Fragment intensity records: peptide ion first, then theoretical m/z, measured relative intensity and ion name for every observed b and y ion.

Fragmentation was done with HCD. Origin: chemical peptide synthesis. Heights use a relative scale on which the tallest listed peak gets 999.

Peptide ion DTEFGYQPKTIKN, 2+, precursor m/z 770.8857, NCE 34
	133.061|157 [y1]
	217.082|536 [b2]
	261.156|702 [y2]
	346.124|614 [b3]
	350.721|9 [y6++]
	374.240|114 [y3]
	475.287|150 [y4]
	493.193|94 [b4]
	496.282|11 [y8++]
	524.793|62 [y9++]
	550.214|195 [b5]
	598.327|121 [y10++]
	603.382|80 [y5]
	662.848|36 [y11++]
	700.435|999 [y6]
	704.859|13 [b12++]
	713.278|113 [b6]
	828.494|60 [y7]
	841.336|60 [b7]
	991.557|86 [y8]
	1048.579|326 [y9]
	1167.532|79 [b10]
	1195.647|146 [y10]
	1280.616|54 [b11]
	1324.690|23 [y11]

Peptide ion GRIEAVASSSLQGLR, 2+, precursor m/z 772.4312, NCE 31
	175.119|972 [y1]
	214.130|437 [b2]
	327.214|144 [b3]
	345.224|105 [y3]
	456.257|839 [b4]
	527.294|204 [b5]
	609.328|119 [y12++]
	626.362|197 [b6]
	628.833|171 [b13++]
	673.399|173 [y6]
	685.375|68 [b14++]
	697.399|225 [b7]
	760.431|262 [y7]
	784.431|127 [b8]
	847.463|481 [y8]
	871.463|74 [b9]
	918.500|999 [y9]
	958.495|230 [b10]
	1017.569|481 [y10]
	1071.579|271 [b11]
	1088.606|866 [y11]
	1199.638|315 [b12]
	1217.648|396 [y12]
	1256.659|223 [b13]
	1330.733|564 [y13]
	1369.743|270 [b14]

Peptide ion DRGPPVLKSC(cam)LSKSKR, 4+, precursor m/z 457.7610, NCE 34
	152.111|6 [y2++]
	165.082|8 [b3++]
	175.119|568 [y1]
	195.627|30 [y3++]
	213.608|200 [b4++]
	259.674|30 [y4++]
	262.135|718 [b5++]
	272.135|61 [b2]
	303.190|33 [y5++]
	303.214|42 [y2]
	311.669|36 [b6++]
	329.157|999 [b3]
	359.732|31 [y6++]
	365.210|85 [y9+++]
	368.211|12 [b7++]
	390.246|378 [y3]
	402.904|109 [y10+++]
	426.210|492 [b4]
	432.259|11 [b8++]
	437.568|25 [b12+++]
	439.747|136 [y7++]
	468.278|25 [y12+++]
	475.775|37 [b9++]
	483.263|763 [y8++]
	509.277|19 [b14+++]
	518.341|177 [y4]
	519.636|16 [y14+++]
	547.311|945 [y9++]
	551.975|31 [b15+++]
	555.790|76 [b10++]
	603.853|739 [y10++]
	605.373|290 [y5]
	612.332|25 [b11++]
	622.331|487 [b6]
	653.387|106 [y11++]
	701.914|90 [y12++]
	718.457|102 [y6]
	735.415|146 [b7]
	863.510|22 [b8]
	878.488|66 [y7]
	965.520|217 [y8]
	1093.615|16 [y9]

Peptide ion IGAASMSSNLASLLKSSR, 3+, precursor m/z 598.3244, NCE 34
	171.113|996 [b2]
	175.119|619 [y1]
	242.150|780 [b3]
	262.151|150 [y2]
	349.183|385 [y3]
	431.261|149 [y8++]
	477.278|300 [y4]
	588.341|221 [y11++]
	590.362|279 [y5]
	631.857|778 [y12++]
	697.377|617 [y13++]
	703.446|196 [y6]
	740.893|845 [y14++]
	776.412|460 [y15++]
	790.478|659 [y7]
	811.930|204 [y16++]
	840.441|761 [y17++]
	861.515|999 [y8]
	974.599|314 [y9]
	1088.642|265 [y10]
	1175.674|194 [y11]
	1262.706|321 [y12]

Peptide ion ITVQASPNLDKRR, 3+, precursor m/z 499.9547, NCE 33
	175.119|186 [y1]
	215.139|300 [b2]
	230.161|95 [y3++]
	287.675|4 [y4++]
	314.207|5 [b3]
	344.217|5 [y5++]
	401.238|10 [y6++]
	449.764|180 [y7++]
	459.315|199 [y3]
	493.281|270 [y8++]
	513.303|4 [b5]
	528.799|819 [y9++]
	574.342|25 [y4]
	584.322|516 [b11++]
	592.828|889 [y10++]
	642.363|999 [y11++]
	662.373|4 [b12++]
	687.426|6 [y5]
	692.886|579 [y12++]
	801.469|5 [y6]
	811.431|5 [b8]
	898.522|19 [y7]
	985.554|7 [y8]
	1056.591|13 [y9]
	1167.637|5 [b11]
	1184.649|3 [y10]

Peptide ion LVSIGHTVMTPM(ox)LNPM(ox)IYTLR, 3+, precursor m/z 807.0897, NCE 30
	175.119|96 [y1]
	213.160|143 [b2]
	288.203|24 [y2]
	300.192|52 [b3]
	389.251|86 [y3]
	455.247|570 [y7++]
	512.268|19 [y8++]
	520.284|21 [b10++]
	552.314|175 [y4]
	568.810|43 [y9++]
	607.356|59 [b6]
	642.328|92 [y10++]
	665.398|171 [y5]
	690.854|224 [y11++]
	708.404|112 [b7]
	807.472|432 [b8]
	812.433|90 [y6]
	909.486|999 [y7]
	938.513|188 [b9]
	1023.529|262 [y8]
	1039.560|370 [b10]
	1136.613|170 [y9]
	1283.649|123 [y10]
	1380.701|22 [y11]
	1510.776|23 [b14]